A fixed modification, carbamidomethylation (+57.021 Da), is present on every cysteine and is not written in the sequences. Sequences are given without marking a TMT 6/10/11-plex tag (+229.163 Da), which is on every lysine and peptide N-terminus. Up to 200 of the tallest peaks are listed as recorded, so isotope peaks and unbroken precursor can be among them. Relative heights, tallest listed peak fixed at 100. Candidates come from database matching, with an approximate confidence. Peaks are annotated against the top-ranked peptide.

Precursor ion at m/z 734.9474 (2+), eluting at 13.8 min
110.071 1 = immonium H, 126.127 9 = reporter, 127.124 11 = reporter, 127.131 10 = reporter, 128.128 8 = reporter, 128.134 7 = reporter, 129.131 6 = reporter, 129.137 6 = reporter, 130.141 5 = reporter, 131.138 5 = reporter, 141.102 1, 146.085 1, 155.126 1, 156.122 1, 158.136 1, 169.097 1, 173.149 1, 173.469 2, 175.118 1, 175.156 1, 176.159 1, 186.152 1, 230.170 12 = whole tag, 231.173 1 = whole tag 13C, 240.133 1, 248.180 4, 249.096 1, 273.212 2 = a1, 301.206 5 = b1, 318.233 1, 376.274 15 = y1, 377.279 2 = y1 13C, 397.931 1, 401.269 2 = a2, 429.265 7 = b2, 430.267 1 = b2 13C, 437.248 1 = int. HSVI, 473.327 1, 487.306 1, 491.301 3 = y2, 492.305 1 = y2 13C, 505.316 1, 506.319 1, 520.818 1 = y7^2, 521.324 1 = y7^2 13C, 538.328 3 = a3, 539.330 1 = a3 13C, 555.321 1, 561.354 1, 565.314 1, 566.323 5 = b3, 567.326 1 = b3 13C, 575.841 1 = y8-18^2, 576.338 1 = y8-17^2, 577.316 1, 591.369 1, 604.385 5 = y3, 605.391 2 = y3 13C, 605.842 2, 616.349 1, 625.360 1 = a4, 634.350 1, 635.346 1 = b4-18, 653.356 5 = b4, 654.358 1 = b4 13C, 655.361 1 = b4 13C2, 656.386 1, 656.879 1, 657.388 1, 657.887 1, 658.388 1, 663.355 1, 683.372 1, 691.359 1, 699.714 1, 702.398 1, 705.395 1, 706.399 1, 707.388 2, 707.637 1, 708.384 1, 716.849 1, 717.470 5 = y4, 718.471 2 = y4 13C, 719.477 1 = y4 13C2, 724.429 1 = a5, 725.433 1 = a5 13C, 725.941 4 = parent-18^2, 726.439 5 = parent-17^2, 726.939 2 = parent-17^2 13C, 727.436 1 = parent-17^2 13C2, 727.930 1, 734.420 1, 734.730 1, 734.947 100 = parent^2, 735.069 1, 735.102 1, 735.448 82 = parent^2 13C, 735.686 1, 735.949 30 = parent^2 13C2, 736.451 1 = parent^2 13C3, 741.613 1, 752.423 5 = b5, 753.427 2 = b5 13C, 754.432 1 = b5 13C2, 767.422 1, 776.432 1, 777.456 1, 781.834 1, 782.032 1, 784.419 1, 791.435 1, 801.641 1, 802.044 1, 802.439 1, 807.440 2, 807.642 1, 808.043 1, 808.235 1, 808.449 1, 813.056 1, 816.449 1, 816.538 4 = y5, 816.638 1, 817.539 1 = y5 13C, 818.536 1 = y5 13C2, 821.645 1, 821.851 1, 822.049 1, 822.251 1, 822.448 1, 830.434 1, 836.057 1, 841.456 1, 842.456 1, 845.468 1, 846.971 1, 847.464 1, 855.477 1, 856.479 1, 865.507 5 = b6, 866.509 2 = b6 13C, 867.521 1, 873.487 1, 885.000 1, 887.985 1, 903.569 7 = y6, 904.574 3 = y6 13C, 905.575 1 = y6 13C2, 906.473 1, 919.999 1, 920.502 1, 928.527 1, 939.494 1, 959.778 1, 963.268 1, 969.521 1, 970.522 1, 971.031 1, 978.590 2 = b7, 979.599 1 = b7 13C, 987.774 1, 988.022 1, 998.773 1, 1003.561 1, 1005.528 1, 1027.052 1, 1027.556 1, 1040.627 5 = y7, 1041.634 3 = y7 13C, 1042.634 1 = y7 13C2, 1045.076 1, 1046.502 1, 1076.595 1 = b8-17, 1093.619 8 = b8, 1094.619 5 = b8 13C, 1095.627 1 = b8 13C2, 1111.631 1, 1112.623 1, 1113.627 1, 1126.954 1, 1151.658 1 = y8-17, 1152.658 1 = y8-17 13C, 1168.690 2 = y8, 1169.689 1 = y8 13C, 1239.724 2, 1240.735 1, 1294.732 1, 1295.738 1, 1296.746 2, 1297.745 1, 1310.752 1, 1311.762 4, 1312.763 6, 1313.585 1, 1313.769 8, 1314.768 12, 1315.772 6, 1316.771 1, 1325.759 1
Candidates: {"AQHSVILDK": "almost certain"}
Mods: only the fixed ones
Calculated monoisotopic mass: 1467.8815 Da
Error: -0.9 ppm
Explained intensity: 79%
Source protein: 40S ribosomal protein S25 (CTHT_0015340, G0S1Y9)
Protein positions: 25-33
Species: Chaetomium thermophilum
Measured neutral mass: 1467.880 Da

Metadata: The material is from Thermochaetoides thermophila. The sample: strain: CGMCC 3.17990; material: mycelium; medium: CCM medium; time: 3 days growth; temperature: 30, 50 and 55 °C mixed in one TMT set; fraction: 5. The proteins had been digested by trypsin. The mass spectrometer used was Q Exactive Plus, with HCD as the fragmentation method.